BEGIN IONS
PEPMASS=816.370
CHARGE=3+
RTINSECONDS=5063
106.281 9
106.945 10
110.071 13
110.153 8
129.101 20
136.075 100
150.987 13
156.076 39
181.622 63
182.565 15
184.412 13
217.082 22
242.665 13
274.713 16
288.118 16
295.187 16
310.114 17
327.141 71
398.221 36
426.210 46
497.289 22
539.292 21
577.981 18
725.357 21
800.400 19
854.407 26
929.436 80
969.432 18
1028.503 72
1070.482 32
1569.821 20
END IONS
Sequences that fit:
* FIHVSTDEVYGETDEDALVGNH (prob. 99%)
Formula: C106H155N27O40
Theoretical neutral mass: 2446.0925 Da
Explained intensity: 74%
Cleavages seen: 13 of 21
Organism: Arabidopsis thaliana
Residues whose order the peaks leave open: F1-H3, S5-D7, Y10-E12, D16-A17, G20-N21
Peak assignments:
immonium H 110.071
immonium Y 136.075
y1 156.076
TD internal 217.082
GET internal 288.118
y3-NH3 310.114
y3 327.141
b3 398.221
y4 426.210
b4 497.289
y5 539.292
y7 725.357
b7 800.400
y8 854.407
b8 929.436
y9 969.432
b9 1028.503
y10 1070.482

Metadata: The origin of the sample is Arabidopsis thaliana. The peptides come from proteins digested with trypsin. Setup: Orbitrap Fusion, HCD.